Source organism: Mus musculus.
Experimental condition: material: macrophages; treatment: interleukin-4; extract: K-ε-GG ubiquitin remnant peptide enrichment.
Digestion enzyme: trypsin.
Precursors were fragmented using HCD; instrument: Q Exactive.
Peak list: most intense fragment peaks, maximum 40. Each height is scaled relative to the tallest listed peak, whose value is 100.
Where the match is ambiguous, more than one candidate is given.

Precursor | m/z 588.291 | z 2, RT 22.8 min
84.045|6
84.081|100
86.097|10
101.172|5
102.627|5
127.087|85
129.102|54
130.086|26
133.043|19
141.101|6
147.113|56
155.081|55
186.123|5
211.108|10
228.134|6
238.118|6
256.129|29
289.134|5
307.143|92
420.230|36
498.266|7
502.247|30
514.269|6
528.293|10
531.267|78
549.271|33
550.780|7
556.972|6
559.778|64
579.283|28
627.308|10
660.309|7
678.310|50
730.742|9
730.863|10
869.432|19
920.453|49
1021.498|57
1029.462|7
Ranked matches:
#1 GPTK[GG]EELC[Carbamidomethyl]K - confident, 99%
PTMs: a diglycine remnant of ubiquitin on K4 and carbamidomethylation on C8
Formula: C48H82N14O18S
Theoretical neutral mass: 1174.5652 Da
Explained intensity: 86%
Bond coverage: 8 of 8
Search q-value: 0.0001
Source protein: Protein Niban 2 (Niban2, Q8R1F1)
Protein positions: 459-467
Organism: Mus musculus
Order not shown by the fragments: none
Ions assigned:
immonium E-H2O: 84.05
immonium K-NH3: 84.08
immonium L/I: 86.10
a_2: 127.09
y_1-H2O: 129.10
y_1-NH3: 130.09
immonium C(cam): 133.04
y_1: 147.11
b_2: 155.08
a_3: 228.13
b_3-H2O: 238.12
b_3: 256.13
y_2-H2O: 289.13
y_2: 307.14
y_3: 420.23
b_4: 498.27
y_7-H2O 2+: 502.25
y_4: 549.27
y_8-H2O 2+: 550.78
y_8 2+: 559.78
parent-H2O 2+: 579.28
b_5: 627.31
y_5-H2O: 660.31
y_5: 678.31
b_7: 869.43
y_6: 920.45
y_7: 1021.50
b_8: 1029.46